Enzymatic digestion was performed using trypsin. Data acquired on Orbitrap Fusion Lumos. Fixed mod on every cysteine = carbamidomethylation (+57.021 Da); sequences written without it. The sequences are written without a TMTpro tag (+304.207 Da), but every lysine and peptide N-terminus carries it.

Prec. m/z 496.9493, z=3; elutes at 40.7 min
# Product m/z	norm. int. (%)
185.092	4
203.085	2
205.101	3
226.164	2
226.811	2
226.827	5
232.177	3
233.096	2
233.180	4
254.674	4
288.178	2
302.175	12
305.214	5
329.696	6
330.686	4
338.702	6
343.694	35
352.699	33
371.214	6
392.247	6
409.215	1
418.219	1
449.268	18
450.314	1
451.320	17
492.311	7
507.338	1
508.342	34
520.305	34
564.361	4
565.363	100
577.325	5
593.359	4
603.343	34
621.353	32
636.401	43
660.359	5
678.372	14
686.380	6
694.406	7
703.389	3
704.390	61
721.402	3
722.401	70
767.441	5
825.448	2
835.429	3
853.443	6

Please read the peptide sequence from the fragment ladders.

With m/z 496.9493 and charge 3+, the precursor has a neutral mass of 1487.826 Da.

Beginning at water plus a proton (19.018), read the y ions from the C-terminus:
y1 451.320: +432.302 = K(+304.21)
y2 508.342: +57.022 = G
y3 565.363: +57.021 = G
y4 636.401: +71.038 = A
y5 767.441: +131.040 = M
What is left from the last y ion to MH+: 721.39 = a gap (residues unknown)

b fragments, read from the N-terminus, starting with one proton (1.007):
b1 392.247: +391.240 = S with the terminal +304.21
b2 449.268: +57.021 = G
b3 520.305: +71.037 = A
b4 621.353: +101.048 = T
b5 722.401: +101.048 = T
b6 853.443: +131.042 = M

Result: SGATTMAGGK, 1487.826 Da (calculated).

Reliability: confident, 99%
Assigned peaks:
y1 451.32
y1²⁺ 226.16
y2 508.34
y2²⁺ 254.67
y3 565.36
y4 636.40
y5 767.44
b1 392.25
b2 449.27
b3 520.31
b4 621.35
b5 722.40
b6 853.44
b4-H2O 603.34
b5-H2O 704.39
b6-H2O 835.43
a3 492.31
a4 593.36
a5 694.41
a6 825.45
internal MA 203.09
internal TM-CO 205.10
internal TM 233.10
tag ion 305.21